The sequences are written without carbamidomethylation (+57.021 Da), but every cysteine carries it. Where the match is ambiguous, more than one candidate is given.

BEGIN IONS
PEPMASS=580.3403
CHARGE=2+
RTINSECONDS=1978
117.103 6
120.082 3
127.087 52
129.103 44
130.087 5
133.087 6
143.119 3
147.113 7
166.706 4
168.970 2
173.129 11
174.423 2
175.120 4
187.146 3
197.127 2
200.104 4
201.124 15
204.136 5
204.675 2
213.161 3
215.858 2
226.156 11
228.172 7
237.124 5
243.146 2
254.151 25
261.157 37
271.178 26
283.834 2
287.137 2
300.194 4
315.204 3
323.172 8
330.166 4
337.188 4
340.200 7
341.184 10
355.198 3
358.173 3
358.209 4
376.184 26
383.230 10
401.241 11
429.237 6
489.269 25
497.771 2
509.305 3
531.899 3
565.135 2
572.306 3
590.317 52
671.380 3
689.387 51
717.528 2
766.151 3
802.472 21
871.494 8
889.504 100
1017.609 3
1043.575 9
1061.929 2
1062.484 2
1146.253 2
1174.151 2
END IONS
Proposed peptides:
* (carb)-VKSIVTLDGGK, almost certain
Formula: C50H90N14O17
Mass error: +4.5 ppm
Share of listed intensity explained: 74%
Order taken from the database: none
Peak labels: {"y9": 889.504, "y6": 590.317, "y7": 689.387, "y1-H2O": 129.103, "y3": 261.157, "y4": 376.184, "b2": 271.178, "y5": 489.269, "b2-NH3": 254.151, "y8": 802.472, "int SI": 201.124, "int SI-CO": 173.129, "int SIVT": 401.241, "b3-NH3": 341.184, "y9-H2O": 871.494, "b3-H2O": 340.200, "y1": 147.113, "int VTLD": 429.237, "y2": 204.136, "y1-NH3": 130.087, "int SIV": 300.194, "int TLD": 330.166, "b3": 358.209, "y10 2+": 509.305, "y4-H2O": 358.173, "y6-H2O": 572.306, "int IV": 213.161, "y7-H2O": 671.380, "y3-H2O": 243.146}

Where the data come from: The sample analysed here came from Homo sapiens. Sample conditions: clinical group: histologically normal; time: adult; material: heart; extract: basic reversed-phase peptide fractionation; method: basic reversed-phase fractionation, LTQ Orbitrap Velos; fraction: 12. Digestion enzyme: trypsin. These are HCD spectra.